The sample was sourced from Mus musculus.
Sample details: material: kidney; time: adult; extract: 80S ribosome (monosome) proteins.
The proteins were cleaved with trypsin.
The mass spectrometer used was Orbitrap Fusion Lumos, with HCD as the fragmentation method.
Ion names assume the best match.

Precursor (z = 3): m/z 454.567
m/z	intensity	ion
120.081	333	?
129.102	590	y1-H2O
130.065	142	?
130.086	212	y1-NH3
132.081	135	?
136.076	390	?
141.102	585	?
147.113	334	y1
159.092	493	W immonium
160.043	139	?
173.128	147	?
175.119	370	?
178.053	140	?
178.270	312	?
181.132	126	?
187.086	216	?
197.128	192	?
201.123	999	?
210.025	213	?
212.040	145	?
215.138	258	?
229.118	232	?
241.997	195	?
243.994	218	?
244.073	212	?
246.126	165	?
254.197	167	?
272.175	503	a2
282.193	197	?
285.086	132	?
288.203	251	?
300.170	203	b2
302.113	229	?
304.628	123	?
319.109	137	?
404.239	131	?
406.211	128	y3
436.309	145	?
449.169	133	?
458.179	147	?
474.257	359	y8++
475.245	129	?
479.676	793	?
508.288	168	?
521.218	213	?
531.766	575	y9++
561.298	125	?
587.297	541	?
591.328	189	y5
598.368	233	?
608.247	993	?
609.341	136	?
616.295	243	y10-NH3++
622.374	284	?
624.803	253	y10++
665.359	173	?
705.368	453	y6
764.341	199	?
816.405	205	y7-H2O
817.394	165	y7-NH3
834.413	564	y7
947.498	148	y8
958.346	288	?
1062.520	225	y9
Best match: LWDLENGKQMK, near certain
Molecular formula: C60H96N16O18S; Theoretical neutral mass: 1360.6809 Da; Source protein: Superkiller complex protein 8 (Skic8, Q9ERF3); Position in protein: 90-100; Species: Mus musculus